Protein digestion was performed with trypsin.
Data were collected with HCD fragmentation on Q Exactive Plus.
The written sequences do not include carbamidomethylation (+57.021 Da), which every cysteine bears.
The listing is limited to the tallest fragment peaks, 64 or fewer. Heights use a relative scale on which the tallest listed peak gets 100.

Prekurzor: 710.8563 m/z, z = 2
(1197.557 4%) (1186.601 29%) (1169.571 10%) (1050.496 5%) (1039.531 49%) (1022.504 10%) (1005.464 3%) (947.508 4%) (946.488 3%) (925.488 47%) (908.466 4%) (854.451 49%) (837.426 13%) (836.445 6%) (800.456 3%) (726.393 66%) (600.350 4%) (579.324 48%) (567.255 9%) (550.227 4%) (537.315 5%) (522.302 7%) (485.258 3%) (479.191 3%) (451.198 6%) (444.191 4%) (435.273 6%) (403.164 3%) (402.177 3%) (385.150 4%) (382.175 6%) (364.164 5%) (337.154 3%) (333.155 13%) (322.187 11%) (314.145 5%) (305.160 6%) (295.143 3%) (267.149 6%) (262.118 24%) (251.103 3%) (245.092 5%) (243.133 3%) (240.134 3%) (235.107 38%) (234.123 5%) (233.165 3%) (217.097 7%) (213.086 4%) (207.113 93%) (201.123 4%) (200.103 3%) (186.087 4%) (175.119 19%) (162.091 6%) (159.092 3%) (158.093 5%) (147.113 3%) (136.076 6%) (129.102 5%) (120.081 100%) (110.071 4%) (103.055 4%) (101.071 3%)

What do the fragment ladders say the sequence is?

In neutral form, the 2+ precursor at m/z 710.8563 has a mass of 1419.698 Da.

y series | from C-terminus | start H2O + H+ (19.018):
y1 175.119: +156.101 = R
y2 322.187: +147.068 = F
y3 435.273: +113.086 = L/I
y4 522.302: +87.029 = S
y5 579.324: +57.022 = G
y6 726.393: +147.069 = F
y7 854.451: +128.058 = Q
y8 925.488: +71.037 = A
y9 1039.531: +114.043 = N
y10 1186.601: +147.070 = F
What is left from the last y ion to MH+: 234.10 = a gap that could be A + Y, or F + S, or H + P

Series: b; read from: N-terminus; start: a proton (1.007):
b2 235.107: +234.100 = a gap that could be A + Y, or F + S, or H + P
b3 382.175: +147.068 = F
b5 567.255: +185.080 = a gap that could be A + N, or G + Q

These steps get as far as [234.100]FNAQFGSLFR, leaving the gaps open. Each L may be isoleucine.

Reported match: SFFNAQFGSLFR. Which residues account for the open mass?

234.100 Da is SF, whose residues add up to 234.100.
Peptide mass: 1419.694 Da (calculated).

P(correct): 0.99
Ions assigned: 101.071 -> Imm-Q, 120.081 -> Imm-F, 158.093 -> y1-NH3, 175.119 -> y1, 186.087 -> internal-NA, 200.103 -> internal-AQ, 201.123 -> internal-SL, 207.113 -> a2, 217.097 -> b2-H2O, 234.123 -> internal-FN-CO, 235.107 -> b2, 262.118 -> internal-FN, 267.149 -> internal-FF-CO, 295.143 -> internal-FF, 305.160 -> y2-NH3, 314.145 -> internal-NAQ, 322.187 -> y2, 333.155 -> internal-FNA, 364.164 -> b3-H2O, 382.175 -> b3, 435.273 -> y3, 479.191 -> b4-NH3, 522.302 -> y4, 550.227 -> b5-NH3, 567.255 -> b5, 579.324 -> y5, 726.393 -> y6, 836.445 -> y7-H2O, 837.426 -> y7-NH3, 854.451 -> y7, 908.466 -> y8-NH3, 925.488 -> y8, 1022.504 -> y9-NH3, 1039.531 -> y9, 1169.571 -> y10-NH3, 1186.601 -> y10